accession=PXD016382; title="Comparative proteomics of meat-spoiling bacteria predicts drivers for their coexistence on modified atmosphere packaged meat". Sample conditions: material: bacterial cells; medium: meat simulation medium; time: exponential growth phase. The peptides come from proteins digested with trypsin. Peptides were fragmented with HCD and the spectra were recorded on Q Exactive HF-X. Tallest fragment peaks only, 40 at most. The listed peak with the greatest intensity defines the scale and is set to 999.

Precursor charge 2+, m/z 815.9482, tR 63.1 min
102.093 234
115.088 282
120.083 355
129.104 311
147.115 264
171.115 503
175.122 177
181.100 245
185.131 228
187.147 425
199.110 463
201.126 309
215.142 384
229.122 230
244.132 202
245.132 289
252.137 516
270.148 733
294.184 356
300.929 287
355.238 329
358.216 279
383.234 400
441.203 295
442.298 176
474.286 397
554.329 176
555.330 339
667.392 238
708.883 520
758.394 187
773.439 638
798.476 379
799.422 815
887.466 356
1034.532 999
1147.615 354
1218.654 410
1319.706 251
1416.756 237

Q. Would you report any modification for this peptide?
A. No.

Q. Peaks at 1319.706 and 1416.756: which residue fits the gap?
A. The gap amounts to 97.050; the matching residue is proline (P) at residue mass 97.053.

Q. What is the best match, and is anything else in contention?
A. LTPTAIFESTYLFK
Reliability: firm

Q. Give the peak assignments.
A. 1034.532 -> y8+, 270.148 -> int PTA, 708.883 -> y12++, 252.137 -> int PTA-H2O, 187.147 -> a2+, 1218.654 -> y10+, 383.234 -> int PTAI, 215.142 -> b2+, 887.466 -> y7+, 294.184 -> y2+, 120.083 -> immonium F, 1147.615 -> y9+, 129.104 -> y1-H2O+, 147.115 -> y1+, 1319.706 -> y11+, 1416.756 -> y12+

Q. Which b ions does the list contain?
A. b2.